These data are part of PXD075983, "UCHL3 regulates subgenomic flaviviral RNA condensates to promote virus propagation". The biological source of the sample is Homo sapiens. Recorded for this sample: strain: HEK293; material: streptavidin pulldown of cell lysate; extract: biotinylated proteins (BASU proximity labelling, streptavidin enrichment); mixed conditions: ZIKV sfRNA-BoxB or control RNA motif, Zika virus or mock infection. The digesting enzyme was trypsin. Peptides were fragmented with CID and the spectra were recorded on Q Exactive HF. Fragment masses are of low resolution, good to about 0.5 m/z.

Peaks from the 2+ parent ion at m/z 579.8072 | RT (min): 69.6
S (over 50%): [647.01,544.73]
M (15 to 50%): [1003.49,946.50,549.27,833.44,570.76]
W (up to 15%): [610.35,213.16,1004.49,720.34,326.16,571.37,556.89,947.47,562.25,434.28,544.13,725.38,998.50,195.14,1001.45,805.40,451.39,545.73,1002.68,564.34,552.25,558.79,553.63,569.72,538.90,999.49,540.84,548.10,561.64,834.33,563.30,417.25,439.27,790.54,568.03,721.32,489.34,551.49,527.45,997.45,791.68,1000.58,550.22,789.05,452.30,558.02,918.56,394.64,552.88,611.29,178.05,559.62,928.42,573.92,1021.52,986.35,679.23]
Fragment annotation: y2 213.16 | y3 326.16 | y4 439.27 | y6 610.35 | y7 725.38 | b1 434.28 | b2 549.27 | b4 720.34 | b5 833.44 | b6 946.50 | b7 1003.49 | y2-H2O 195.14 | a5 805.40 | p-H2O 2+ 570.76 | b2 isotope 550.22 | y6 isotope 611.29 | b4 isotope 721.32 | b5 isotope 834.33 | b6 isotope 947.47 | b7 isotope 1004.49
Peptide call: (tmtpro)-EDGNILGH [0.99]
Modifications: a TMTpro tag on the N-terminus
Formula: C43[13C]7H80N12[15N]2O17
Error: -0.3 ppm
Explained intensity: 46%
Backbone bonds with an ion: 6 of 7
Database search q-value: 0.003
Source protein: Green fluorescent protein (GFP, P42212)
Taxon: Aequorea victoria
Neutral mass: 1157.600 Da
Specificity: one end was not made by the enzyme